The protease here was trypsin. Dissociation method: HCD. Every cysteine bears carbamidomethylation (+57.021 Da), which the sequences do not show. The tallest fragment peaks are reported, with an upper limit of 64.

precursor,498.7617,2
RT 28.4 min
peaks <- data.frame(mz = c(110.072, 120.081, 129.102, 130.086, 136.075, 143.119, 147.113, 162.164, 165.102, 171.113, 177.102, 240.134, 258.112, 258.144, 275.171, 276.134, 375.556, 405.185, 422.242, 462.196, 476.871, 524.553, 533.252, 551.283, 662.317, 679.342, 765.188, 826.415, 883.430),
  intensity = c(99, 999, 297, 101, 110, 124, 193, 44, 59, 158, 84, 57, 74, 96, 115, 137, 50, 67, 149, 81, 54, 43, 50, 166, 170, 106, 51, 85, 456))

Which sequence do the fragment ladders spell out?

Precursor (2+) at m/z 498.7617: neutral mass 995.509 Da.

Starting from water plus a proton (19.018), the y series reads from the C-terminus:
y1 147.113: +128.095 = K
y2 275.171: +128.058 = Q
y3 422.242: +147.071 = F
y4 551.283: +129.041 = E
y5 679.342: +128.059 = Q
y6 826.415: +147.073 = F
y7 883.430: +57.015 = G
From the final y ion to the full peptide (MH+): 113.09 = L/I

Answer: the peptide is LGFQEFQK, with calculated mass 995.508 Da. These steps cannot tell L from I.

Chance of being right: 99%
Assignments:
| m/z | ion |
|---|---|
| 120.081 | immonium F |
| 129.102 | y1-H2O |
| 130.086 | y1-NH3 |
| 143.119 | a2 |
| 147.113 | y1 |
| 171.113 | b2 |
| 258.144 | y2-NH3 |
| 275.171 | y2 |
| 276.134 | FQ internal |
| 422.242 | y3 |
| 462.196 | GFQE internal |
| 551.283 | y4 |
| 662.317 | y5-NH3 |
| 679.342 | y5 |
| 826.415 | y6 |
| 883.430 | y7 |